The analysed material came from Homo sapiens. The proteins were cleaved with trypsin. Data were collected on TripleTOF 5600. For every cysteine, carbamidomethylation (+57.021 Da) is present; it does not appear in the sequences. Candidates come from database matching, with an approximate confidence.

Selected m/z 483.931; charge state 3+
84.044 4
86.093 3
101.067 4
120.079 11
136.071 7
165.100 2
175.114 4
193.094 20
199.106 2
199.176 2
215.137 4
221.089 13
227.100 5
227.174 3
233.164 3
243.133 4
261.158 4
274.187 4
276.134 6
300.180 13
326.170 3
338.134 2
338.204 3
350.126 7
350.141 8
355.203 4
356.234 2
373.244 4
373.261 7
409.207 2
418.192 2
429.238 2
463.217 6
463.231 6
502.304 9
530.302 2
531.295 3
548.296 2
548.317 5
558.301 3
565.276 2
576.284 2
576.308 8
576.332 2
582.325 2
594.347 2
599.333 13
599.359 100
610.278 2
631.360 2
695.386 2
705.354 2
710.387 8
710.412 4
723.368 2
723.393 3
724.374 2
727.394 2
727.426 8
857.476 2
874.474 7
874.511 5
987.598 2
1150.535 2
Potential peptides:
- GYELLFQPEVVR, 99%
Modified residues: none
Calculated monoisotopic mass: 1448.7664 Da
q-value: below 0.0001
Protein's organism: Homo sapiens
Measured neutral mass: 1448.771 Da
Order not shown by the fragments: G1-Y2, V11-R12
Peak assignments: y(5) (599.359), a(2) (193.094), b(2) (221.089), y(5)++ (300.180), F immonium (120.079), y(4) (502.304), b(3) (350.141), b(5) (576.308), y(6)-NH3 (710.387), y(3) (373.261), y(7) (874.474), internal FQ (276.134), b(4) (463.217), internal EL (243.133), E-H2O immonium (84.044), y(2) (274.187), y(6)-H2O++ (355.203), internal PEV (326.170), b(5)-H2O (558.301), L/I immonium (86.093), y(5)-NH3 (582.325), b(6) (723.368), y(7)-NH3++ (429.238), y(3)-NH3 (356.234), b(6)-H2O (705.354)